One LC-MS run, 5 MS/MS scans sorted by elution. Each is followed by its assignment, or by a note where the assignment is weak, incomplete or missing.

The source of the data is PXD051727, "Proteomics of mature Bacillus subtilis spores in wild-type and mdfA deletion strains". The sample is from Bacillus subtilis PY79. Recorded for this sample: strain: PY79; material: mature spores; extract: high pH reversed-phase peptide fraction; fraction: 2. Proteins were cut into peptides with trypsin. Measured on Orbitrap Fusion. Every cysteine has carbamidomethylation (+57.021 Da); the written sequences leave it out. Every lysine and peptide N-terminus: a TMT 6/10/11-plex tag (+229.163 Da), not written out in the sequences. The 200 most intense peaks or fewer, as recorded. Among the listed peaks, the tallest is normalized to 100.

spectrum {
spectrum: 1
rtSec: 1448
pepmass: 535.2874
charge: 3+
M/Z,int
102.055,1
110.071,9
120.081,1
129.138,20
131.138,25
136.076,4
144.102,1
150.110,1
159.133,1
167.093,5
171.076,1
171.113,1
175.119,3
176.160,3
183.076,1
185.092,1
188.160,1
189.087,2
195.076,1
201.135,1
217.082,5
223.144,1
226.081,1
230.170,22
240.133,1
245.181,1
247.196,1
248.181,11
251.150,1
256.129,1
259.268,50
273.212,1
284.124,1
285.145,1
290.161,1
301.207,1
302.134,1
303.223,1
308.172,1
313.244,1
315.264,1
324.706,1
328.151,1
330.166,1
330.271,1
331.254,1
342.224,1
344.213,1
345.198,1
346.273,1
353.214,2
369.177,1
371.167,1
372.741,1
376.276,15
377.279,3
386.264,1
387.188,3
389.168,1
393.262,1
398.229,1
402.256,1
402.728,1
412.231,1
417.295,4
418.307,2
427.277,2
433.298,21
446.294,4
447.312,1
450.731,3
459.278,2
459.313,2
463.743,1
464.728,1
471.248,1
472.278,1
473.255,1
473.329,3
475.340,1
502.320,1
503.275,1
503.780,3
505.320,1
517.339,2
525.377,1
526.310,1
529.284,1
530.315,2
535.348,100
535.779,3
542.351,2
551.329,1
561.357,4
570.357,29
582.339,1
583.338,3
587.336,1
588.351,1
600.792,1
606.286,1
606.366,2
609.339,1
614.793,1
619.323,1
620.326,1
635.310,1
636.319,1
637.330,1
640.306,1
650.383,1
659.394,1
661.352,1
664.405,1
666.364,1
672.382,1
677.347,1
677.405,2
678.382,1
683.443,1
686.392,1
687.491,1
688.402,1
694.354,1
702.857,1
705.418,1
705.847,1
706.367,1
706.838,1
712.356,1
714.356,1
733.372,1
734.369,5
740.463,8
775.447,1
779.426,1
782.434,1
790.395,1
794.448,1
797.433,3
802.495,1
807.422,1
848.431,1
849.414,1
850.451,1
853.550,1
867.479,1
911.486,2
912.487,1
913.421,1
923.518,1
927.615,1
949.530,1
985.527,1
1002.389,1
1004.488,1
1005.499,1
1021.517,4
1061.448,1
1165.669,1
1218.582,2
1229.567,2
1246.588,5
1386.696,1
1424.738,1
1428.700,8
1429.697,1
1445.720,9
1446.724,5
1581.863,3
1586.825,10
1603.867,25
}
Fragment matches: none made
Suggested sequence: not identified

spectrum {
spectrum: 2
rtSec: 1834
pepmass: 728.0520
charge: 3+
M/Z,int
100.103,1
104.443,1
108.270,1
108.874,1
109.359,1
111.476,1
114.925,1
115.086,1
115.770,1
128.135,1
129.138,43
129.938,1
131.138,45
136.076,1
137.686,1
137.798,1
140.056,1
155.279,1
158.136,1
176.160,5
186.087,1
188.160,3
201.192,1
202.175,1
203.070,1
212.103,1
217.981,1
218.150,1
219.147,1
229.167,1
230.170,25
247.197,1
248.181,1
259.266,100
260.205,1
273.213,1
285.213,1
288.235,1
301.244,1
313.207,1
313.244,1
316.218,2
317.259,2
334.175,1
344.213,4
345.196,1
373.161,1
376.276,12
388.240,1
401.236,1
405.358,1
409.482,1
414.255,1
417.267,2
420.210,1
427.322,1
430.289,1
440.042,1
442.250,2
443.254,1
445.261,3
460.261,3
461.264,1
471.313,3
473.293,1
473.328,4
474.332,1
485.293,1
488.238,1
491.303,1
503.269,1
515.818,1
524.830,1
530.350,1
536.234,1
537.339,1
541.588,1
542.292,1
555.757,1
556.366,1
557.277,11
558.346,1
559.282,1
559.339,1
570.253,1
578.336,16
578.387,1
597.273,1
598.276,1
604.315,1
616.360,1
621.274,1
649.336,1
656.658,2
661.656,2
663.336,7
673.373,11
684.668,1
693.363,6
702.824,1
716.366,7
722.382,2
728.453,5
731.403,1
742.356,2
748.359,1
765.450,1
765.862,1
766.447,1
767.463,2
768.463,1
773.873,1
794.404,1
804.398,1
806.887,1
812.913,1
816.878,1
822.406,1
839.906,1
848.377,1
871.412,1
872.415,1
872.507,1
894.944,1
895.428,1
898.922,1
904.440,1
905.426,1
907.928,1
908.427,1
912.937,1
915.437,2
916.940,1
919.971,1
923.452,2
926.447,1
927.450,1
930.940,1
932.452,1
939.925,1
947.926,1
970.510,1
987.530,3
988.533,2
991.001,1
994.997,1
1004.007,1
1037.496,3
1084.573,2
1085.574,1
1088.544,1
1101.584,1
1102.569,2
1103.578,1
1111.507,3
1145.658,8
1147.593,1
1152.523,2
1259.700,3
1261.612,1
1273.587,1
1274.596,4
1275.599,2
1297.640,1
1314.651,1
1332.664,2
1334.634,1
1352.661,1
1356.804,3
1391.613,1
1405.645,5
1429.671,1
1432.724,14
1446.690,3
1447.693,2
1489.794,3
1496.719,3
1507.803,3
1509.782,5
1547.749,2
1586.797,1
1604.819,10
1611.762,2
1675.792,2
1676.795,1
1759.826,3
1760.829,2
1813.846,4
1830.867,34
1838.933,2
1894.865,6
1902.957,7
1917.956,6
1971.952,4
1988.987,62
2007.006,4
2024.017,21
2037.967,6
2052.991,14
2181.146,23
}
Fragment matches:
376.276  y1
491.303  y2
578.336  y3
693.363  y4
822.406  y5
923.452  y6
1037.496  y7
1152.523  y8
1509.782  y9
812.913  y10++
1838.933  y12
919.971  y12++
344.213  b1
445.261  b2
558.346  b3
673.373  b4
515.818  b5++
1145.658  b6
1259.700  b7
1489.794  b9
1604.819  b10
473.293  y2-H2O
804.398  y5-H2O
1586.797  b10-H2O
794.404  b10-NH3++
894.944  b12-H2O++
895.428  b12-NH3++
316.218  a1
417.267  a2
530.350  a3
722.382  precursor-NH3+++
230.170  whole tag
128.135  tag reporter
129.138  tag reporter
131.138  tag reporter
Suggested sequence: NTLDKDNTEN(+0.98)SDK, probability 99%
Mods: deamidation on N10
Matched intensity: 31%
Source protein: DNA-directed RNA polymerase subunit beta (rpoB, P37870)

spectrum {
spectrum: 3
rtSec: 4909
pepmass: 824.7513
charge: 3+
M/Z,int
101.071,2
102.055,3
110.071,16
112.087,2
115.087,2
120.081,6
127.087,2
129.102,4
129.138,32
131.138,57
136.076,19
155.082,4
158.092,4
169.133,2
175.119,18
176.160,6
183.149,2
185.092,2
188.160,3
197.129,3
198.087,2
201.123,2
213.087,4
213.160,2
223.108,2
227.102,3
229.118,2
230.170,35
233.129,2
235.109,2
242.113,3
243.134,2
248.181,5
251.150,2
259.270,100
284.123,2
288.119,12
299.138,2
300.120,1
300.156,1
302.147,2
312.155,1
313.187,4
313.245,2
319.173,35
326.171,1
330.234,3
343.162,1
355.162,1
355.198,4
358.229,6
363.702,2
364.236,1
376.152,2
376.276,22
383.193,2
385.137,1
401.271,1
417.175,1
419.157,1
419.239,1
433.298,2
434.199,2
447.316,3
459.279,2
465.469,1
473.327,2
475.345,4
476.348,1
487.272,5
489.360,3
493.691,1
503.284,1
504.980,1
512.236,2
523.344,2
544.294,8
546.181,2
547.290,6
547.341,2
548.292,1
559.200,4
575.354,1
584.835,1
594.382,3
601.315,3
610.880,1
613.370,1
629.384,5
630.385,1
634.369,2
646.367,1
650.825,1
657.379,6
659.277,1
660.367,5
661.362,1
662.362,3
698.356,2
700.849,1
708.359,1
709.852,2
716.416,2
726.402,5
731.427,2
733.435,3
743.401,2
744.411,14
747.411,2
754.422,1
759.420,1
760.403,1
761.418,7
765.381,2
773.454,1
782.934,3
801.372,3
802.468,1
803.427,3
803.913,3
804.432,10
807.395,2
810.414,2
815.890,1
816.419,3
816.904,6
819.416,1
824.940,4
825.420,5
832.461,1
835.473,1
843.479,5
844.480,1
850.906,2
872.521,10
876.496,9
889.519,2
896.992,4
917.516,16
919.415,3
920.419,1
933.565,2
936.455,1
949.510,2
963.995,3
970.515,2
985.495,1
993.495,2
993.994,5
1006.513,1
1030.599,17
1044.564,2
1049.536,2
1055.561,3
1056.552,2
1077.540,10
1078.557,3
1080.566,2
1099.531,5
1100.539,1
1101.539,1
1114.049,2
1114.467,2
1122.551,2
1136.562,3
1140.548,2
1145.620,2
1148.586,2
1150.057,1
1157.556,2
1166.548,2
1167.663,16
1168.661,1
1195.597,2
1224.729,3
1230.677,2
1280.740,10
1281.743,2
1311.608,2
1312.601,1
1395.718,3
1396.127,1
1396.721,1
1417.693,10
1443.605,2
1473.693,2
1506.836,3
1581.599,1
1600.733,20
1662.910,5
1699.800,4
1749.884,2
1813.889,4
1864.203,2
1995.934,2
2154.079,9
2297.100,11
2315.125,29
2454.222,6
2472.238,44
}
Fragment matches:
175.119  y1
319.173  y3
434.199  y4
547.290  y5
660.367  y6
773.454  y7
872.521  y8
1044.564  y10
1145.620  y11
1395.718  y13
698.356  y13++
993.495  y19++
358.229  b1
487.272  b2
544.294  b3
657.379  b4
744.411  b5
843.479  b6
1077.540  b8
1600.733  b13
1699.800  b14
2154.079  b18
158.092  y1-NH3
302.147  y3-NH3
417.175  y4-NH3
970.515  y9-NH3
726.402  b5-H2O
330.234  a1
459.279  a2
629.384  a4
716.416  a5
2472.238  precursor
300.156  int EGI
101.071  imm(Q)
102.055  imm(E)
112.087  imm(R-NH3)
136.076  imm(Y)
230.170  whole tag
129.138  tag reporter
131.138  tag reporter
548.292  y5 isotope
630.385  a4 isotope
844.480  b6 isotope
1396.721  y13 isotope
Suggested sequence: QEGISVPDSYTGDVILLDGSR + a sodium ion in place of a proton (+21.982 Da) (site open), probability 90%

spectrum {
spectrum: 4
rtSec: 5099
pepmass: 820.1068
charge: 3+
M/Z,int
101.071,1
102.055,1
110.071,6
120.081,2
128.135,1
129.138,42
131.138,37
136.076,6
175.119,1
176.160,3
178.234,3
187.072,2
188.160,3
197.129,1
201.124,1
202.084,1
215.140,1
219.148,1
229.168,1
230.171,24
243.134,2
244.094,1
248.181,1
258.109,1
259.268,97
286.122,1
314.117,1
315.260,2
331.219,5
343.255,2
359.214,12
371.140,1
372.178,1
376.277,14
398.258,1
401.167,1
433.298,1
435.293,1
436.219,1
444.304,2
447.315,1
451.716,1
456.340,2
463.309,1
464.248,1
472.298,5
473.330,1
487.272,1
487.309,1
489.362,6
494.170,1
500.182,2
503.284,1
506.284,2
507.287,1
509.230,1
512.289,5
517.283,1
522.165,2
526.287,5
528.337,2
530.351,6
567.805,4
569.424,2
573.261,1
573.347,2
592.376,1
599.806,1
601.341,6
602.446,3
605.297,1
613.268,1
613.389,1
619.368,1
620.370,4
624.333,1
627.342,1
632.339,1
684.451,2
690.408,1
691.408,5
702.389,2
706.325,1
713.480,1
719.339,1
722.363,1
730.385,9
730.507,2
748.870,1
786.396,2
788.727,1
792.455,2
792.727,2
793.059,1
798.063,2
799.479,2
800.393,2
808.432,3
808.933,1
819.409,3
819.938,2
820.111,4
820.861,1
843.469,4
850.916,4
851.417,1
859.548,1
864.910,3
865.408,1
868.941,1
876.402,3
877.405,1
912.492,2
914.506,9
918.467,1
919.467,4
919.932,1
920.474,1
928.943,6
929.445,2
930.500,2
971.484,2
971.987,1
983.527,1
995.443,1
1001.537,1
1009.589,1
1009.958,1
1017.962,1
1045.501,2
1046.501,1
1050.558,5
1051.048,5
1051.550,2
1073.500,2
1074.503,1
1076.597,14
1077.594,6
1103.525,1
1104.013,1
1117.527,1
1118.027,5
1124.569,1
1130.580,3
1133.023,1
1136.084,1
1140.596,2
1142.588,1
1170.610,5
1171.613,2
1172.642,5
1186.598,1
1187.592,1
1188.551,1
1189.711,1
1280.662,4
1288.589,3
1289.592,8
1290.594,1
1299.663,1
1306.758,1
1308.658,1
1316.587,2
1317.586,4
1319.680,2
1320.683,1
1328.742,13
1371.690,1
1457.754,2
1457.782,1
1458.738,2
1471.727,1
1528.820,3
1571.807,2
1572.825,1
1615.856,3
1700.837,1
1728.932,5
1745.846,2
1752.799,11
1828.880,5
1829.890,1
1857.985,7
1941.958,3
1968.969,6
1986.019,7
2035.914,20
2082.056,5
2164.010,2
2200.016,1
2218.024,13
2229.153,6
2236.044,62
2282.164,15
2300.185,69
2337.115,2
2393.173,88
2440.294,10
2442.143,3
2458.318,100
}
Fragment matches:
376.277  y1
489.362  y2
602.446  y3
730.507  y4
1009.589  y6
1172.642  y7
1328.742  y9
1457.782  y10
1528.820  y11
1615.856  y12
808.432  y12++
1728.932  y13
1857.985  y14
1050.558  y16++
359.214  b1
472.298  b2
601.341  b3
730.385  b4
843.469  b5
930.500  b6
1001.537  b7
1130.580  b8
713.480  y4-NH3
912.492  b6-H2O
983.527  b7-H2O
331.219  a1
444.304  a2
573.347  a3
702.389  a4
820.111  precursor+++
2458.318  precursor
101.071  imm(Q)
102.055  imm(E)
136.076  imm(Y)
230.171  whole tag
128.135  tag reporter
129.138  tag reporter
131.138  tag reporter
808.933  y12++ isotope
Suggested sequence: ELEELSAEGVYQEQILK and a sodium ion in place of a proton (+21.982 Da), position not fixed by the fragments, probability 90%
Source protein: Bifunctional cytochrome P450/NADPH--P450 reductase 1 (cypD, O08394)

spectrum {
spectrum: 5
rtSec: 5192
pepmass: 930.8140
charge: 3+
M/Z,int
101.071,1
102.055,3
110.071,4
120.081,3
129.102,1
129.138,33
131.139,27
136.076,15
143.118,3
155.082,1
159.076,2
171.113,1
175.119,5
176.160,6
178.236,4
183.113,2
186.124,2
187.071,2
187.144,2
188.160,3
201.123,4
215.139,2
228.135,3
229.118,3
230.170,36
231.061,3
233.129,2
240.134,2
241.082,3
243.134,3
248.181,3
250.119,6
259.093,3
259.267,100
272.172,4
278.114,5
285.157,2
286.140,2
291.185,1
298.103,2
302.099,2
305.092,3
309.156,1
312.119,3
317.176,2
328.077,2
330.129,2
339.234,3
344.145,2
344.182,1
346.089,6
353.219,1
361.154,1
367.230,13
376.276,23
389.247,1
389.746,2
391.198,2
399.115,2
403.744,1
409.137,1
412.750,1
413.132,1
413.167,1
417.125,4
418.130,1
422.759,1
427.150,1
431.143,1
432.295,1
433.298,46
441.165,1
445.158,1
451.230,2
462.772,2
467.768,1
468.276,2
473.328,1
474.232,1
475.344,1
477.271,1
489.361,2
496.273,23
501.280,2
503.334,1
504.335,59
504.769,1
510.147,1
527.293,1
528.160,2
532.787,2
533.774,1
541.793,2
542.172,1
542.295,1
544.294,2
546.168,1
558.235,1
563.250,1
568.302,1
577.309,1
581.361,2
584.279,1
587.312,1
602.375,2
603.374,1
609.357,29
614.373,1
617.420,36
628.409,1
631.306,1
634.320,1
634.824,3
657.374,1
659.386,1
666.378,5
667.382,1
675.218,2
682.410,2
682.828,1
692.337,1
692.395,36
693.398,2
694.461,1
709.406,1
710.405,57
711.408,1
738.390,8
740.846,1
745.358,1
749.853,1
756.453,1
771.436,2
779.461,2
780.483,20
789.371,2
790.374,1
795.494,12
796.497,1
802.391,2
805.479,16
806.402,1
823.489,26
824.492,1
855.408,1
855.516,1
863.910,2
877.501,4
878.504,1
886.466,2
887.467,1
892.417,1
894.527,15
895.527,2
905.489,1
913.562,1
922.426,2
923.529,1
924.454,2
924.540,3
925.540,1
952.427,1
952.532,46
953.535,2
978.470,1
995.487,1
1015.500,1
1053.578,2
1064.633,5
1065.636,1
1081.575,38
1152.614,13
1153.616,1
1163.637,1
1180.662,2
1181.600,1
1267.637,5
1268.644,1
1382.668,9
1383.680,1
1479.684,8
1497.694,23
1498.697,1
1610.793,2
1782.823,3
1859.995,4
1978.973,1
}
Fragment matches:
376.276  y1
433.298  y2
504.335  y3
617.420  y4
780.483  y5
894.527  y6
1064.633  y8
367.230  b1
496.273  b2
609.357  b3
710.405  b4
823.489  b5
952.532  b6
1081.575  b7
1152.614  b8
1267.637  b9
634.320  b9++
1382.668  b10
1497.694  b11
1782.823  b14
877.501  y6-NH3
692.395  b4-H2O
805.479  b5-H2O
467.768  b6-H2O++
682.828  b10-H2O++
1479.684  b11-H2O
339.234  a1
468.276  a2
581.361  a3
682.410  a4
795.494  a5
924.540  a6
1053.578  a7
143.118  int GL-CO
159.076  int AD-CO
171.113  int GL
187.071  int AD
187.144  int LT-CO
201.123  int DL-CO
215.139  int LT
228.135  int LN
229.118  int DL
231.061  int DN(+0.98)
241.082  int EE-H2O
243.134  int EL
250.119  int NY-CO
259.093  int EE
278.114  int NY
285.157  int GLN
286.140  int LDG
302.099  int ADN(+0.98)
312.119  int EEA-H2O
330.129  int EEA
344.145  int N(+0.98)DL
344.182  int ELT
346.089  int DN(+0.98)D
391.198  int LNY
417.125  int ADN(+0.98)D
431.143  int EADN(+0.98)
445.158  int EEAD
102.055  imm(E)
110.071  imm(H)
136.076  imm(Y)
230.170  whole tag
129.138  tag reporter
131.139  tag reporter
418.130  int ADN(+0.98)D isotope
634.824  b9++ isotope
693.398  b4-H2O isotope
711.408  b4 isotope
796.497  a5 isotope
824.492  b5 isotope
878.504  y6-NH3 isotope
895.527  y6 isotope
925.540  a6 isotope
953.535  b6 isotope
1065.636  y8 isotope
1153.616  b8 isotope
1268.644  b9 isotope
1383.680  b10 isotope
1498.697  b11 isotope
Suggested sequence: HELTIEEADN(+0.98)DLDGLNYLAGK isolated at M+1, probability 90%
Mods: deamidation on N10
Matched intensity: 75%
Source protein: Glucose-6-phosphate isomerase (pgi, P80860)